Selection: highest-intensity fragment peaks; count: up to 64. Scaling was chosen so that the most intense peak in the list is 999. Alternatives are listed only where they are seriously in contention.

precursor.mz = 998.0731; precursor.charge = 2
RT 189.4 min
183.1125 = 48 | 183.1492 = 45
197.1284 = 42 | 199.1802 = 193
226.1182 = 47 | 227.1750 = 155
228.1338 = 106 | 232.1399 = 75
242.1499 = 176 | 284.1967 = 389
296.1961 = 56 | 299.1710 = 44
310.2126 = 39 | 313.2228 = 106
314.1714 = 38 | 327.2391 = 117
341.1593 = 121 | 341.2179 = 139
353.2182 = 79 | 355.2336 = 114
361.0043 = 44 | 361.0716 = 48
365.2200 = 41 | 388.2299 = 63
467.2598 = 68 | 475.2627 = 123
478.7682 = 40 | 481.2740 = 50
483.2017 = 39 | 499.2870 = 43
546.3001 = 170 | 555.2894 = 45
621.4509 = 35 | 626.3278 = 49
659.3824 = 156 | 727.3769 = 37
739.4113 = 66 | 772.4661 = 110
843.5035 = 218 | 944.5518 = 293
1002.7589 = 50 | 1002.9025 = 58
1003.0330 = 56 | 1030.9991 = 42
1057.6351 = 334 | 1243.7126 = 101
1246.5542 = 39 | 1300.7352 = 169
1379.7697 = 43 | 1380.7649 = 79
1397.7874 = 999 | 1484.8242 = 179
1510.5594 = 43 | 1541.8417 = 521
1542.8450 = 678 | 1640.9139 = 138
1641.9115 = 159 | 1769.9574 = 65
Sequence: LLGAVGSPGWLTALLASGVGR [99%]
Chemical formula: C91H151N25O25
Monoisotopic mass: 1994.1313 Da
Bond coverage: 17 of 20
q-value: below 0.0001
Protein match: Ferrous iron transport protein B (feoB-1, Q8KBP3)
Observed mass: 1994.132 Da
Stretches of unproven order: G18-V19, G20-R21
What each peak is: 199.1802 [a2], 227.1750 [b2], 228.1338 [int(GAV)], 232.1399 [y2], 242.1499 [int(LGA)], 284.1967 [b3], 327.2391 [a4], 341.1593 [int(PGW)], 341.2179 [int(LGAV)], 355.2336 [b4], 388.2299 [y4], 475.2627 [y5], 546.3001 [y6], 555.2894 [int(PGWLT)], 626.3278 [int(PGWLTA)], 659.3824 [y7], 772.4661 [y8], 843.5035 [y9], 944.5518 [y10], 1057.6351 [y11], 1243.7126 [y12], 1300.7352 [y13], 1379.7697 [y14-H2O], 1380.7649 [y14-NH3], 1397.7874 [y14], 1484.8242 [y15], 1541.8417 [y16], 1542.8450 [y16 M+1], 1640.9139 [y17], 1641.9115 [y17 M+1]

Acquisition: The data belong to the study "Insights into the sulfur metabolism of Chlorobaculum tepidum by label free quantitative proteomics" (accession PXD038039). The material is from Chlorobaculum tepidum TLS. The sample: material: whole cell lysate; time: 20 hours post incubation. The protease here was trypsin. For these spectra the fragmentation method was HCD.